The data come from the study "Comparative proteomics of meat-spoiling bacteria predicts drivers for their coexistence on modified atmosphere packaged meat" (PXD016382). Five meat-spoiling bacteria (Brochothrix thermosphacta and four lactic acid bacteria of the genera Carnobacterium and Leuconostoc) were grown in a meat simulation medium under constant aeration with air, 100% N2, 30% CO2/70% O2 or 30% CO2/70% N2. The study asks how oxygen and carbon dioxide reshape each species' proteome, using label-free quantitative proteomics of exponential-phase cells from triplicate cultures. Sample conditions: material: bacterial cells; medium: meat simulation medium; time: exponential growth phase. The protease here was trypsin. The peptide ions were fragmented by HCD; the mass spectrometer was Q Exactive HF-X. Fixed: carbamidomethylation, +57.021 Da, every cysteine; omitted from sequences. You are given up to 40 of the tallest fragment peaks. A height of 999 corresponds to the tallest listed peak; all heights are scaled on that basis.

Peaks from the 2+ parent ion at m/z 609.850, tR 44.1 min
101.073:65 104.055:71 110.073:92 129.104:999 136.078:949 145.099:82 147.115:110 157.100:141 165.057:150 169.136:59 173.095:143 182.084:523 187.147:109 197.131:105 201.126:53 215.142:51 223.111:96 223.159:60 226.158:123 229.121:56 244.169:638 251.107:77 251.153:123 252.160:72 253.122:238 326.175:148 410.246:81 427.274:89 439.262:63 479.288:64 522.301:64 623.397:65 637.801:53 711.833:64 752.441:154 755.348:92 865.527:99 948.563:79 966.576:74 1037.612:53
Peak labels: 136.078 (imm. Y), 182.084 (y1), 253.122 (y2), 752.441 (b7), 326.175 (int. PVE), 865.527 (b8), 427.274 (b4), 410.246 (b4-NH3), 948.563 (b9-H2O), 966.576 (b9), 101.073 (imm. Q), 623.397 (b6), 439.262 (int. PVEI), 1037.612 (b10)
Suggested sequence: KIGQPVEITAY, very high
Mods: none | Elemental formula: C56H91N13O17 | Monoisotopic mass: 1217.6656 Da | Bond coverage: 6 of 10 | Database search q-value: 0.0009 | Source protein: asparagine synthase (glutamine-hydrolyzing) (asnB, A0A1D2LRT6) | Organism: Brochothrix thermosphacta